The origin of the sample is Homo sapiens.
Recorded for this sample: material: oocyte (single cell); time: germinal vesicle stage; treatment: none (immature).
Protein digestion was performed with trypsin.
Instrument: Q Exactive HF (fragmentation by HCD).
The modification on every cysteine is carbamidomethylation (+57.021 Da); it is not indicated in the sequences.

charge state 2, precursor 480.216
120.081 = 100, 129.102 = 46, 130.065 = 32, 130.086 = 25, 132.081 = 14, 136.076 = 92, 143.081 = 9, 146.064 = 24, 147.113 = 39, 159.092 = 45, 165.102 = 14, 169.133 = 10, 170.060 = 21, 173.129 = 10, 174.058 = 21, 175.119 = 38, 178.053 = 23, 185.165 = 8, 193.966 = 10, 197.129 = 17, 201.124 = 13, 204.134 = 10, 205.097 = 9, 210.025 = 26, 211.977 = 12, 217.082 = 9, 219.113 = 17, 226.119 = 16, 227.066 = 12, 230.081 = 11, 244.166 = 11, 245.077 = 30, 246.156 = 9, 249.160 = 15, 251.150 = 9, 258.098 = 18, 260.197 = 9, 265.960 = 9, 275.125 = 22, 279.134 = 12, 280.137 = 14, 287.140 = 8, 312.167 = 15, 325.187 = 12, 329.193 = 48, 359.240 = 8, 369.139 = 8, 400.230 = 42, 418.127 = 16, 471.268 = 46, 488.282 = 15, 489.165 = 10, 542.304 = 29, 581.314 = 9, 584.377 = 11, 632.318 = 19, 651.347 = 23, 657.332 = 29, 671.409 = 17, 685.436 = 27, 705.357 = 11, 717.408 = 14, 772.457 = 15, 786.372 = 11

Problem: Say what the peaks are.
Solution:
146.064,a1
174.058,b1
175.119,y1
226.119,int(APG)
312.167,y3-NH3
329.193,y3
400.230,y4
418.127,b3
471.268,y5
489.165,b4
542.304,y6
657.332,y7
786.372,y8

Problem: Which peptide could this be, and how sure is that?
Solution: (ac)-MEDAAAPGR
Match probability: 99%

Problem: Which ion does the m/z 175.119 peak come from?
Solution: What appears at m/z 175.119 is y1, namely the last residue (R), charge 1+.

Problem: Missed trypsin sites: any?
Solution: None were missed.

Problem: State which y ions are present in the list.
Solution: y1, y3, y4, y5, y6, y7 and y8.